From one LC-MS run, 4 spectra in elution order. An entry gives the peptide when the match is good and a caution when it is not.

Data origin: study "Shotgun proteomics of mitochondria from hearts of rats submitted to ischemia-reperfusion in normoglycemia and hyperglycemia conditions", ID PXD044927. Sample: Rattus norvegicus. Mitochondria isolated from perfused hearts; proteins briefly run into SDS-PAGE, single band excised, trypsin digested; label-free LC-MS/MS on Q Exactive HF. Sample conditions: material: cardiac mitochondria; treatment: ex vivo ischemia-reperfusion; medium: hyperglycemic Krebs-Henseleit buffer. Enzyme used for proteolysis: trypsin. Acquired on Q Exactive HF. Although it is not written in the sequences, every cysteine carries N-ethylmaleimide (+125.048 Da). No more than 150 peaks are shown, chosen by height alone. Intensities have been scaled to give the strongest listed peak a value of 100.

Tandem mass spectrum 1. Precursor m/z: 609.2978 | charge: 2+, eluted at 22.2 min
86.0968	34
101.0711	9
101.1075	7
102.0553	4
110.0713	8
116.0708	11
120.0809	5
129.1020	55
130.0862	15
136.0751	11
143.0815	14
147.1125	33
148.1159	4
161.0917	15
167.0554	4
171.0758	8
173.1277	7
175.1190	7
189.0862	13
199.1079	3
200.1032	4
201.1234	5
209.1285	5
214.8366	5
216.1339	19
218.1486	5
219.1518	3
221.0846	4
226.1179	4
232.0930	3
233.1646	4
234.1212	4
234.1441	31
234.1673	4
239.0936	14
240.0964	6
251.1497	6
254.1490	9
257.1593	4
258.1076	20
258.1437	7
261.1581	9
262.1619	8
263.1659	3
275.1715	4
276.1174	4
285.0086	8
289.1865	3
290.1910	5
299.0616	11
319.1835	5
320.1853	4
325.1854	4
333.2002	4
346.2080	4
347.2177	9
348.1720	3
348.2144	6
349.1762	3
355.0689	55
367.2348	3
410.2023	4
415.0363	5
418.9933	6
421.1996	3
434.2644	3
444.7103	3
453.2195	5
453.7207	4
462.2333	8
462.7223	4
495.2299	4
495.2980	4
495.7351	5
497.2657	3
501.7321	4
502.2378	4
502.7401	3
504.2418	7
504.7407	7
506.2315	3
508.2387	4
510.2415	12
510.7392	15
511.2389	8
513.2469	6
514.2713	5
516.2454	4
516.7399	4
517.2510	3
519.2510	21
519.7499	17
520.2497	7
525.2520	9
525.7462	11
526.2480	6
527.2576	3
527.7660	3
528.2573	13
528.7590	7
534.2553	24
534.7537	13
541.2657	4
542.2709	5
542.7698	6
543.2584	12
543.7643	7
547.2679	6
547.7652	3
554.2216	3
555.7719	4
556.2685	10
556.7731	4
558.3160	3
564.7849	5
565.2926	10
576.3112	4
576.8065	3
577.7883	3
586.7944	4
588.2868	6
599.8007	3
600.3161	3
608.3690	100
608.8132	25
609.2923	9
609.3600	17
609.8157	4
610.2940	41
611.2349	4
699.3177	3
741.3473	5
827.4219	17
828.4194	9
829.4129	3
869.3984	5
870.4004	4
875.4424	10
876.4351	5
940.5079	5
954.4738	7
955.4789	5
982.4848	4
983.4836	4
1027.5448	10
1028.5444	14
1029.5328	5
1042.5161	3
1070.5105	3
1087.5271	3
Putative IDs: not identified
Precursor neutral mass: 1216.581 Da

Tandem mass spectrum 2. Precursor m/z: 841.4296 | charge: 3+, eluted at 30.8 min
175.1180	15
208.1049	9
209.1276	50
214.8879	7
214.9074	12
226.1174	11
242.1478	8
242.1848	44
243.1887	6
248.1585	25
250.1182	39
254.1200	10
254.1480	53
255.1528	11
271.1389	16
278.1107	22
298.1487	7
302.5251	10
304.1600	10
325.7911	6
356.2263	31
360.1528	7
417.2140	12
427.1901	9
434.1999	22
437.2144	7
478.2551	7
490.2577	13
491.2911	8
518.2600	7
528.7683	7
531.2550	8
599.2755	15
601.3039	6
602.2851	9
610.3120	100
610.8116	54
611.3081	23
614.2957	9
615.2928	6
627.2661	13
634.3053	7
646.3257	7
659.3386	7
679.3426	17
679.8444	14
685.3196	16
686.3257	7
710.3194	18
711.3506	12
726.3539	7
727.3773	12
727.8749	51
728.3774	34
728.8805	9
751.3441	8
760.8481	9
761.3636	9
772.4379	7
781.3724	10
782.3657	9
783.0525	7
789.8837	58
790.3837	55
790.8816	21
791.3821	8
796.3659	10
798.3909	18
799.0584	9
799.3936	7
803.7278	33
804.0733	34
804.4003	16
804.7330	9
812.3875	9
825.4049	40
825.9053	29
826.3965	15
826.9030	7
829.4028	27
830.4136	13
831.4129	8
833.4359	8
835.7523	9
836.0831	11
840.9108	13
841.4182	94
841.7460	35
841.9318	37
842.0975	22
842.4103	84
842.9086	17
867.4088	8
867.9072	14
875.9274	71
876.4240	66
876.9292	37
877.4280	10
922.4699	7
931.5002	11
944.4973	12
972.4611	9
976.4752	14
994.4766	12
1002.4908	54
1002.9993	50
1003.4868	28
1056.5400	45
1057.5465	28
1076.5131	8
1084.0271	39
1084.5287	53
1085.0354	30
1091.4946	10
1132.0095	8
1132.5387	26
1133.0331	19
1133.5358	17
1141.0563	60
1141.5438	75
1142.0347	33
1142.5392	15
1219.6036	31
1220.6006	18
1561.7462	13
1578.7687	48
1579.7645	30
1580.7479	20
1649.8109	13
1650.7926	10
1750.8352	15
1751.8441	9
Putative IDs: no reliable match
Precursor neutral mass: 2521.267 Da

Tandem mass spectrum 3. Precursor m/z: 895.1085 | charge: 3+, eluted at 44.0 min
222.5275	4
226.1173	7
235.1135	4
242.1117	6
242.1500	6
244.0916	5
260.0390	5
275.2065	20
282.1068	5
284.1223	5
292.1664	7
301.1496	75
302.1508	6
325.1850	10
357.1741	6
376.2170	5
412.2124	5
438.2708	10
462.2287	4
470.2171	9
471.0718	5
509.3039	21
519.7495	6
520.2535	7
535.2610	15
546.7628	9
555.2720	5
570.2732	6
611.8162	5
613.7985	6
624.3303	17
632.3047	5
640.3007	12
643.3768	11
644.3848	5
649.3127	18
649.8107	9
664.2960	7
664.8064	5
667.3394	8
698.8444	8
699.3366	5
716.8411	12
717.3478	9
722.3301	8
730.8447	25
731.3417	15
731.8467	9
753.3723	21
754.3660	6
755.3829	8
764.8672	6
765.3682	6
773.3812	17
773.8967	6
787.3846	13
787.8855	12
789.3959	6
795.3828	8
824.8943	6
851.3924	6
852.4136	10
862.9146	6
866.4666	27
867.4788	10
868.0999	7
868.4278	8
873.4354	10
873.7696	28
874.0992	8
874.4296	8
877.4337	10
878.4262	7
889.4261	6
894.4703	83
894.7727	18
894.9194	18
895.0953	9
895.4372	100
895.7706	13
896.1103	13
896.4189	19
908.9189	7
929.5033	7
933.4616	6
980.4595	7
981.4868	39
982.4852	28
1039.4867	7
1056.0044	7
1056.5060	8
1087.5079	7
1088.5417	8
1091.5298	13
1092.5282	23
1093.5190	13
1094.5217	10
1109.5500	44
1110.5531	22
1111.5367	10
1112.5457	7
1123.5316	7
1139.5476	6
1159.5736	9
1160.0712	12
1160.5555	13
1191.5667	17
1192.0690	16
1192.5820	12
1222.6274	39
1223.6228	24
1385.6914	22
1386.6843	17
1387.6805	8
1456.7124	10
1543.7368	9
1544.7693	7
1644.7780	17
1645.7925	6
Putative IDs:
1. MGLPSTWRYGTGPGIGTVTM[Oxidation]VSWGR: 0.40
Precursor neutral mass: 2682.304 Da
Matched peaks: 852.4136 = y7, 1109.5500 = y10 +GTV, 555.2720 = y10²⁺, 1222.6274 = y11 +I, 611.8162 = y11²⁺, 1191.5667 = y22²⁺, 1092.5282 = b9, 546.7628 = b9²⁺, 933.4616 = y8-H2O, 1091.5298 = y10-H2O, 787.3846 = y16-H2O²⁺, 873.7696 = precursor-CH4SO³⁺, 889.4261 = precursor-NH3³⁺, 787.8855 = y16-H2O²⁺+i, 874.0992 = precursor-CH4SO³⁺+i, 874.4296 = precursor-CH4SO³⁺+2i, 1110.5531 = y10+i, 1192.0690 = y22²⁺+i, 1223.6228 = y11+i

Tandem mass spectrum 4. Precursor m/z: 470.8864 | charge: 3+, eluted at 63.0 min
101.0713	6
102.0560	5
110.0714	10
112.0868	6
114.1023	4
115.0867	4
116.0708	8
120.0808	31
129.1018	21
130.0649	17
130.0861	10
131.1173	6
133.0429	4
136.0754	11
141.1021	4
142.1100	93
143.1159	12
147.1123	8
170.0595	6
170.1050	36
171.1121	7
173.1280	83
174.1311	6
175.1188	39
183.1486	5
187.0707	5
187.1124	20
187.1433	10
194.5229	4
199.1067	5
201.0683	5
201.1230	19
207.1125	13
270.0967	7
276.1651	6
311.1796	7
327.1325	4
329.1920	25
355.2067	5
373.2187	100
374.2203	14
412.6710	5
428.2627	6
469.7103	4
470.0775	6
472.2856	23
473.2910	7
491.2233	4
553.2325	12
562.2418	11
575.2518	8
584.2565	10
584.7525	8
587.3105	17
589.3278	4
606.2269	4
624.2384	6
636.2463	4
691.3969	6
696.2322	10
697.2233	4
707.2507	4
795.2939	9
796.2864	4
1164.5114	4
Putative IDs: none found
Precursor neutral mass: 1409.637 Da